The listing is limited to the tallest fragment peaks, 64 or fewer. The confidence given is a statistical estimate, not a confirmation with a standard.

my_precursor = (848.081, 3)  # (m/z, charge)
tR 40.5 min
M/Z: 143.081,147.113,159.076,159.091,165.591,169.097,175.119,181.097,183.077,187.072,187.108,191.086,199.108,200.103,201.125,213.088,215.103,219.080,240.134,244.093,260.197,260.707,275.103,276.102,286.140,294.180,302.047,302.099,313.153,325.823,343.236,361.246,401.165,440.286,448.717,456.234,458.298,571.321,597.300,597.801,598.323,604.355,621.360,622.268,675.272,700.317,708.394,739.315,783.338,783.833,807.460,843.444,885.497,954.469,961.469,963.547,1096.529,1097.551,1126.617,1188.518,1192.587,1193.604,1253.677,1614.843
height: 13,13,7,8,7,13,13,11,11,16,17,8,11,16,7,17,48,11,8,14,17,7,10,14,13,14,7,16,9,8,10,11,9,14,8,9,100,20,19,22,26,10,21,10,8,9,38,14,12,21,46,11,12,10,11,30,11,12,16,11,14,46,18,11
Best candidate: VDADAENSKATANEYGVVSYPTIK
Chance of being right: 99%
Elemental formula: C110H172N28O41 | Monoisotopic mass: 2541.2235 Da | Explained intensity: 41% | Source protein: protein disulfide-isomerase (MMYC01_203543, A0A175WBI8) | Taxon: Madurella mycetomatis | Precursor neutral mass: 2541.221 Da
Assignments:
147.113	y1
187.108	a2
215.103	b2
260.197	y2
286.140	b3
302.099	internal-DAD
343.236	y3-H2O
361.246	y3
401.165	b4
440.286	y4-H2O
458.298	y4
621.360	y5
708.394	y6
807.460	y7
963.547	y9
1126.617	y10

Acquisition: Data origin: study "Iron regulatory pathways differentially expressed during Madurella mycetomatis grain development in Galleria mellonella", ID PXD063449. The sample is from Madurella mycetomatis. Sample details: strain: MM55; material: mycelia; treatment: iron limitation; time: 7 days; medium: iron-deplete yeast nitrogen base with glucose and glutamine, pH 6.5; extract: SDS lysate, FASP tryptic digest. The digest was prepared with trypsin. Instrument: Q Exactive (fragmentation by HCD).